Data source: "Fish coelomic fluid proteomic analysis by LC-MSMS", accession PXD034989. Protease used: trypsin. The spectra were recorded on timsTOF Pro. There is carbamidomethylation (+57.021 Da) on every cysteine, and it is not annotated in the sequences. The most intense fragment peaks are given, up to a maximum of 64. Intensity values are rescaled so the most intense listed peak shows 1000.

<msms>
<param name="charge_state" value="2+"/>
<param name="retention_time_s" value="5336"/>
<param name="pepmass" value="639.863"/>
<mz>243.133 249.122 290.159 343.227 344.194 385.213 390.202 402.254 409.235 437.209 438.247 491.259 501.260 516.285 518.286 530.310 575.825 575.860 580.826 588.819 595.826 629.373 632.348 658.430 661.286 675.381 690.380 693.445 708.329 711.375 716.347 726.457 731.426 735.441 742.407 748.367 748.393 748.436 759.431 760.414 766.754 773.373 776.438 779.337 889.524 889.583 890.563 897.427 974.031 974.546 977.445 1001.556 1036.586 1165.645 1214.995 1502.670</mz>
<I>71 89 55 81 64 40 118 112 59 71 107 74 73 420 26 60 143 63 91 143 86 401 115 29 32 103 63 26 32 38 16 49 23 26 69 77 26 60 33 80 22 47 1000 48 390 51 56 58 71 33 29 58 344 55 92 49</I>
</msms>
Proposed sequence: LEFLFLNLNR - 99%
Modifications: none
Chemical formula: C61H95N15O15
Calculated mass: 1277.7132 Da
Matched intensity: 51%
Order not fixed by the main ion series: N7-R10
Fragment assignments: 243.133 -> b2 | 385.213 -> y3-17 | 390.202 -> b3 | 516.285 -> y4 | 629.373 -> y5 | 632.348 -> b5-18 | 776.438 -> y6 | 889.524 -> y7 | 1036.586 -> y8 | 1165.645 -> y9